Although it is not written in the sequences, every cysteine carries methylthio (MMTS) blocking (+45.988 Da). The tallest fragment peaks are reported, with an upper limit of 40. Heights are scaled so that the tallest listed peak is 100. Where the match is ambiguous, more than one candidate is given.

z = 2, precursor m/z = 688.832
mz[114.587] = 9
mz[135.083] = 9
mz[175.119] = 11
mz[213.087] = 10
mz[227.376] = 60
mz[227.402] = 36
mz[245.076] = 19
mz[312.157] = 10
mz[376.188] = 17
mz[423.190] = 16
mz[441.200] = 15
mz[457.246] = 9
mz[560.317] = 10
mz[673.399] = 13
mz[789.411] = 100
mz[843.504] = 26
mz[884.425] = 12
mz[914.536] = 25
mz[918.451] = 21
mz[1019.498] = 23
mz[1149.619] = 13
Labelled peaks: y1+ (175.119), y7+ (789.411), y8+ (918.451), y9+ (1019.498), b2+ (245.076), b4-H2O+ (441.200)
Proposed sequence: EDITEPAICALR (90%)
Modifications: only the fixed ones | Bonds covered: 5 of 11 | Protein's organism: Homo sapiens

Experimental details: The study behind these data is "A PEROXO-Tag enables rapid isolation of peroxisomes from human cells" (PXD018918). Sample origin: Homo sapiens. The sample: strain: HEK293T; material: whole-cell lysate; extract: none (whole-cell digest); pool: Control-PEROXO and HA-PEROXO cells combined, high pH fractionated. Protease: trypsin. Spectra were acquired on Q Exactive HF-X.